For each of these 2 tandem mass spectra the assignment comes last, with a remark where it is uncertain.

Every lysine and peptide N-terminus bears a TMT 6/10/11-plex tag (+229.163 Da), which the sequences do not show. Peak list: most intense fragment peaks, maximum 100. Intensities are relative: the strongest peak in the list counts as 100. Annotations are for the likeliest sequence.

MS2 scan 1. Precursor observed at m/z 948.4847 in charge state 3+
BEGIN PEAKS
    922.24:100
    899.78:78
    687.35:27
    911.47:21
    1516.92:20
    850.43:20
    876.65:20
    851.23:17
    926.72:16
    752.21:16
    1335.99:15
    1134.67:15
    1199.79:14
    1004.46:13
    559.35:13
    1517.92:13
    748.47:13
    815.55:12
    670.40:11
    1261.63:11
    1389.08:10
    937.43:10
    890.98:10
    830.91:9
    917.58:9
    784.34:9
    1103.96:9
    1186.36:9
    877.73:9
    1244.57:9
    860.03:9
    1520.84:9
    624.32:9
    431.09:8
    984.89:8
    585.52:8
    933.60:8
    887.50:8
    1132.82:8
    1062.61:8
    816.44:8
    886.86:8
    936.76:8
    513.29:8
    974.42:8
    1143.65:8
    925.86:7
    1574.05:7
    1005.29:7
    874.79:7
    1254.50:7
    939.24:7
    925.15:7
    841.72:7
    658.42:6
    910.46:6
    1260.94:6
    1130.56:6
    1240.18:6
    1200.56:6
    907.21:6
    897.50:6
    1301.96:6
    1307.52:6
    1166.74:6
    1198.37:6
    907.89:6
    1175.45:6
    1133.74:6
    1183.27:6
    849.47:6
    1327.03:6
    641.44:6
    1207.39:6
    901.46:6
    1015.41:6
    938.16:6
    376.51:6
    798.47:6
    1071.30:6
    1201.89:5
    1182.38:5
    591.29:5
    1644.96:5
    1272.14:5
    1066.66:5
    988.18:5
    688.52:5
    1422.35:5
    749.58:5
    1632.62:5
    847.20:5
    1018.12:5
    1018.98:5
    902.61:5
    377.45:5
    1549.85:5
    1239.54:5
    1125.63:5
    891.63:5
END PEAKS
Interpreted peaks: y(4) at 559.35 | y(5) at 687.35 | y(6) at 815.55 | y(9) at 1199.79 | y(15)²⁺ at 984.89 | b(3) at 585.52 | b(4) at 748.47 | b(5) at 876.65 | b(7) at 1132.82 | b(8) at 1260.94 | b(9) at 1389.08 | b(10) at 1516.92 | b(11) at 1644.96 | b(17)²⁺ at 1207.39 | y(5)-NH3 at 670.40 | y(6)-NH3 at 798.47 | y(5) 13C at 688.52 | b(4) 13C at 749.58 | y(6) 13C at 816.44 | b(5) 13C at 877.73 | b(7) 13C at 1133.74 | b(10) 13C at 1517.92
Suggested sequence: ELIYQQQQQQQQQQQQQQQR
Probability: 0.99
Also possible: none
Precursor error: +1.7 ppm
Cleavages seen: 12 of 19
Residues whose order the peaks leave open: E1-I3, Q18-R20

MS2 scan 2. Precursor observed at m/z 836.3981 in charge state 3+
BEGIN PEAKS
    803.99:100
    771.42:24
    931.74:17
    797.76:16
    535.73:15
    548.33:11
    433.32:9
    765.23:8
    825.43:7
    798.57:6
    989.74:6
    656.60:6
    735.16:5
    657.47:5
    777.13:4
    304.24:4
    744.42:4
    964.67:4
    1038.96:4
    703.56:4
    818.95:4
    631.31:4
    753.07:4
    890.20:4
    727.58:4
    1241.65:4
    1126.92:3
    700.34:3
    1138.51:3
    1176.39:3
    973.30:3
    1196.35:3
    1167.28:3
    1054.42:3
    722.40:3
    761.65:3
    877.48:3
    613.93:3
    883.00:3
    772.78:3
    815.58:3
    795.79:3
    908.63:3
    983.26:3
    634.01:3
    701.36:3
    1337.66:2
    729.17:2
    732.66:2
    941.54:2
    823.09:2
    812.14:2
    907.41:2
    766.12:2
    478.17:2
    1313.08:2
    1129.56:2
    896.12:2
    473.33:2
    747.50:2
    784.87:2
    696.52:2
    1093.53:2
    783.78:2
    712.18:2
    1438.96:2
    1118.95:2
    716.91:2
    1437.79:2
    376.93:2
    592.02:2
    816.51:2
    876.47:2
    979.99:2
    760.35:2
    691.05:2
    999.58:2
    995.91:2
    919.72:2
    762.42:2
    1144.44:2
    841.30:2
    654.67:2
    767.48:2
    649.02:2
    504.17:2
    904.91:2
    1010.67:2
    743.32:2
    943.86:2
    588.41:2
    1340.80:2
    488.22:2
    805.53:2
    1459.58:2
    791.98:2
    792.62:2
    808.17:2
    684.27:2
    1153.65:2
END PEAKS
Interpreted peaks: y(2) at 304.24 | y(3) at 433.32 | y(4) at 548.33 | y(5) at 729.17 | y(7) at 941.54 | b(6)²⁺ at 535.73 | b(12)²⁺ at 890.20 | b(16)²⁺ at 1167.28 | y(5)-H3PO4 at 631.31 | y(6)-H3PO4 at 744.42 | y(10)-H3PO4²⁺ at 613.93 | b(10)-H3PO4²⁺ at 735.16 | b(13)-H3PO4²⁺ at 931.74 | precursor-H3PO4³⁺ at 803.99
Suggested sequence: EKPAADLESS[Phospho]VLT[Phospho]DEER
Probability: 0.75
Also possible: EKPAADLES[Phospho]SVLT[Phospho]DEER, probability 0.20
The fragments leave the site open.

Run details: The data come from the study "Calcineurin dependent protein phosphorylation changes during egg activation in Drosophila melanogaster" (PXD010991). This one is from Drosophila melanogaster. The study examines how the calcium-activated phosphatase calcineurin regulates protein phosphorylation and abundance during egg stimulation in Drosophila. Mature oocytes and activated unfertilized eggs from control females and from females with germline calcineurin perturbation (CanB2 knockdown or constitutively active CnA) were compared by TMT10plex-labelled global proteomics and TiO2-enriched phosphoproteomics. Sample conditions: material: mature oocytes and activated unfertilized eggs (mixed in TMT set); extract: global proteome (high-pH reversed-phase fractions combined); mixed conditions: control and calcineurin-perturbed germline, oocyte and activated egg. Peptides were produced with trypsin as the protease. The data come from Orbitrap Fusion. Fragment masses are of low resolution, good to about 0.5 m/z.